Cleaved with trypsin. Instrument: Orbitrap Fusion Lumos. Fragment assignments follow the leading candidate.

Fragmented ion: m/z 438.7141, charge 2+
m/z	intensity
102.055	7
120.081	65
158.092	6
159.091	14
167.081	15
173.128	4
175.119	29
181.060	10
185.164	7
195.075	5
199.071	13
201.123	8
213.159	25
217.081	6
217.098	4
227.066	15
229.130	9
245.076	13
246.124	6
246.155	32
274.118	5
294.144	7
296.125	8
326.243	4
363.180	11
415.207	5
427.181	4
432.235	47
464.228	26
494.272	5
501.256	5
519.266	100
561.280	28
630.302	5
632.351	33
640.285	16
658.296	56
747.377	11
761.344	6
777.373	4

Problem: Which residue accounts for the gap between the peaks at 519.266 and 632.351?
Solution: Gap: 113.085 | Match: leucine or isoleucine (L/I) | Residue mass: 113.084

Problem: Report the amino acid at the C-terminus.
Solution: It is arginine (R).

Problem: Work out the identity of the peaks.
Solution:
102.055 → a1
158.092 → y1-NH3
159.091 → immonium W
173.128 → int(LS-CO)
175.119 → y1
201.123 → int(LS)
217.081 → a2
227.066 → b2-H2O
229.130 → y2-NH3
245.076 → b2
246.124 → int(SW-CO)
246.155 → y2
274.118 → int(SW)
415.207 → y3-NH3
427.181 → b4-H2O
432.235 → y3
501.256 → y4-H2O
519.266 → y4
632.351 → y5
747.377 → y6

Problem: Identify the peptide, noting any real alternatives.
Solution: EDLSWAR (99%)